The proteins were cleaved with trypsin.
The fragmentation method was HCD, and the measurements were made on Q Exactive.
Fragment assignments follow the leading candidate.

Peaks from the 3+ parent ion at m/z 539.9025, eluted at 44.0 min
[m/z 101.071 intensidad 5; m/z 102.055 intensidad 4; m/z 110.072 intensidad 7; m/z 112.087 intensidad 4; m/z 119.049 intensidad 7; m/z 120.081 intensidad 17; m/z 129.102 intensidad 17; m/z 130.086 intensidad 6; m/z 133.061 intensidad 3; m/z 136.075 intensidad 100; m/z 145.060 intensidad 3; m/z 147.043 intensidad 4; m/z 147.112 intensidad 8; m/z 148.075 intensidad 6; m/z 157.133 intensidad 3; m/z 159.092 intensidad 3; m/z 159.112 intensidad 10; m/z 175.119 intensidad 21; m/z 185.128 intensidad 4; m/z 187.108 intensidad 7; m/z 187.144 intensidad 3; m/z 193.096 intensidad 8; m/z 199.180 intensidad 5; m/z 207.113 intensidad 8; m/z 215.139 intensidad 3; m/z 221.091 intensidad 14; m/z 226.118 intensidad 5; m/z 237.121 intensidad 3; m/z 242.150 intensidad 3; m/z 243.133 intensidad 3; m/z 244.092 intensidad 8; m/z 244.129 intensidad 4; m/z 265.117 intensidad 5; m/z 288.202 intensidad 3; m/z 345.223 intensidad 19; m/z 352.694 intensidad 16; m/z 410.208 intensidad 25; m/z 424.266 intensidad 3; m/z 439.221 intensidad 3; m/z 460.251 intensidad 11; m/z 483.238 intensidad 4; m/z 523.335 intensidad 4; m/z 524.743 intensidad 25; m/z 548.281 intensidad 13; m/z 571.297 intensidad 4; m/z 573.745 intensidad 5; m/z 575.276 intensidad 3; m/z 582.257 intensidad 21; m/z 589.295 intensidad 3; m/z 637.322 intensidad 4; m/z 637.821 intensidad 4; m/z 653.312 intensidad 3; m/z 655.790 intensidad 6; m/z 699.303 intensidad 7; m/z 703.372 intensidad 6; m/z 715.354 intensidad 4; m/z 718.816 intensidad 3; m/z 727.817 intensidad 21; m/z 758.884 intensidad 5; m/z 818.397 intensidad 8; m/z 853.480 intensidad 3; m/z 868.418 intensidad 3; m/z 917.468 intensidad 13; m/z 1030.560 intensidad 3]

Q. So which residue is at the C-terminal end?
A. Arginine, symbol R.

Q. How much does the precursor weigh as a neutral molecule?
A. M = (m/z − 1.00728) × 3 = 1616.686 Da.

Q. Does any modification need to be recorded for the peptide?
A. Yes, this peptide carries deamidation on N5.

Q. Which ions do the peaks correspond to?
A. 175.119 is y1, 226.118 is y3(2+), 548.281 is y4, 352.694 is y5(2+), 410.208 is y6(2+), 524.743 is y8(2+), 582.257 is y9(2+), 655.790 is y10(2+), 699.303 is y11(2+), 727.817 is y12(2+), 221.091 is b2, 573.745 is y9-NH3(2+), 718.816 is y12-H2O(2+), 193.096 is a2, 145.060 is int(GS), 102.055 is imm. E, 112.087 is imm. R-NH3, 120.081 is imm. F, 136.075 is imm. Y

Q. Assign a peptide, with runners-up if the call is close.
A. YGSFN[Deamidated]NDDRPFER
Certainty: 95%

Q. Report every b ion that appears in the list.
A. b2.

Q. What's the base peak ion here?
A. Peak m/z 136.075 -> imm. Y: the immonium ion of tyrosine.

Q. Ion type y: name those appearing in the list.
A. y1, y3, y4, y5, y6, y8, y9, y10, y11 and y12.